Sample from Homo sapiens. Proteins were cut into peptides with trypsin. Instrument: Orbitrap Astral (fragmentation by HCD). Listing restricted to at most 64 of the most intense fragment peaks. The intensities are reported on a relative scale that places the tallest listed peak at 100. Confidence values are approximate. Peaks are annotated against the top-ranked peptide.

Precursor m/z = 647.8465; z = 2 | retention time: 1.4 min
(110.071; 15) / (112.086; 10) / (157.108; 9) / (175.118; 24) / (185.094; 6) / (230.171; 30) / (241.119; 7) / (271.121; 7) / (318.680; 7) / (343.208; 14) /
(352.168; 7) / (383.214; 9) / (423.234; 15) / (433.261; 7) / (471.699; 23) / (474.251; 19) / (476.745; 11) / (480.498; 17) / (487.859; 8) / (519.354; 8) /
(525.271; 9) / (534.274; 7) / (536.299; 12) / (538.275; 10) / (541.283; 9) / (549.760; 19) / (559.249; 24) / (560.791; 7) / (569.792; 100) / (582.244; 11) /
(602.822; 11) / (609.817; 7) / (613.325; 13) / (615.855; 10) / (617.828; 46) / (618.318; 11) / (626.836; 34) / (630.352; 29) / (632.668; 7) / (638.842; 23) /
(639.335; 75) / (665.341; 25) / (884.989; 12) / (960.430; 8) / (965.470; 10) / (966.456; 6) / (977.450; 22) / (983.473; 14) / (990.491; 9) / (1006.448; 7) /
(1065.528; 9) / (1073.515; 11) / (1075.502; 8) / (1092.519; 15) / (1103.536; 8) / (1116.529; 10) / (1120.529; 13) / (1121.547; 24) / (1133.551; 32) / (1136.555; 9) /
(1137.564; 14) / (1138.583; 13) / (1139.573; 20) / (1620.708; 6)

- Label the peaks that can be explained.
  y1 +R: 175.118
y3 +PA: 343.208
y5 +MR: 630.352
b3 +[TMTpro]-SGS: 536.299
b4 +E: 665.341
b6++ +MR: 476.745
b7++ +P: 525.271
b8++ +A: 560.791
y1-H2O: 157.108
y5-NH3: 613.325
b8-NH3: 1103.536
precursor-H2O++: 638.842
precursor-NH3++: 639.335
imm R-NH3: 112.086

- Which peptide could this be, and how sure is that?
  [TMTpro]-SGSEMRPAR (prob. 98%)

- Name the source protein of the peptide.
  Sorbin and SH3 domain-containing protein 1 (SORBS1, Q9BX66), residues 791 to 799.

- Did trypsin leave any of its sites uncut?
  None present.

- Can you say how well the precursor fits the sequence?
  Using the theoretical m/z of 647.8465, one obtains an error of 0.0 ppm.

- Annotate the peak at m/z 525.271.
  m/z 525.271 is identified as b7++, representing the first 7 residues (SGSEMRP), charge 2+.